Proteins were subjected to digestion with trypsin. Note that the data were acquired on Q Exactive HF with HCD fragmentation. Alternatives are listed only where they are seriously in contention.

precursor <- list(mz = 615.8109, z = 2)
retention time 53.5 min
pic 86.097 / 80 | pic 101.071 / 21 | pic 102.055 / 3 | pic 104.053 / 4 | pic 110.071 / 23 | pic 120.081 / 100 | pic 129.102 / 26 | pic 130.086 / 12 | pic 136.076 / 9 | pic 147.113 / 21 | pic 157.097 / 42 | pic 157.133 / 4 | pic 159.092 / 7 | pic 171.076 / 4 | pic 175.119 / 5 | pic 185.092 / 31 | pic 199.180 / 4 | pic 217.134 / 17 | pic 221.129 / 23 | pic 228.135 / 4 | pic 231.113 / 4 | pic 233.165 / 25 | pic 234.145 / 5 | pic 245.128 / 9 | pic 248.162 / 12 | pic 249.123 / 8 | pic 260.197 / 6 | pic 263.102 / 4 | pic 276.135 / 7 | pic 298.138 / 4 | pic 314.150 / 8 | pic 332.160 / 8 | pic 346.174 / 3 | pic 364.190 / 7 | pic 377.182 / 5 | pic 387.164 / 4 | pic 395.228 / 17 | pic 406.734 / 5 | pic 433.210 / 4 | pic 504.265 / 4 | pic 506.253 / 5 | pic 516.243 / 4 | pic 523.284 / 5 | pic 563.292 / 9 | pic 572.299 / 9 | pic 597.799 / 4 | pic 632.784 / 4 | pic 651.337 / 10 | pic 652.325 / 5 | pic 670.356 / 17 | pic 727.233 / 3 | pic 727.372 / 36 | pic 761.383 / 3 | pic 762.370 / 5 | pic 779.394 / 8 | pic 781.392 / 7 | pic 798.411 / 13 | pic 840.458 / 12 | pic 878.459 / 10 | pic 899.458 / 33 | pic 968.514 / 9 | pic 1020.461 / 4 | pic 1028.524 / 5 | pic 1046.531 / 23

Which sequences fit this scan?
SPFTQFQFTK
Probability correct: 99%

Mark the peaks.
immonium Q (101.071) | immonium F (120.081) | y1-H2O+ (129.102) | y1-NH3+ (130.086) | y1+ (147.113) | a2+ (157.097) | b2+ (185.092) | int PF-CO (217.134) | int FT-CO (221.129) | int FT-H2O (231.113) | int PF (245.128) | y2+ (248.162) | int FT (249.123) | int QF (276.135) | b3-H2O+ (314.150) | b3+ (332.160) | int PFT (346.174) | int FTQ (377.182) | y3+ (395.228) | b4+ (433.210) | y4-NH3+ (506.253) | y4+ (523.284) | y9-H2O++ (563.292) | y9++ (572.299) | y5+ (670.356) | y6-NH3+ (781.392) | y6+ (798.411) | y7+ (899.458) | y8-H2O+ (1028.524) | y8+ (1046.531)

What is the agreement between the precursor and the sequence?
m/z calculated: 615.8113. Resulting error: -0.7 ppm.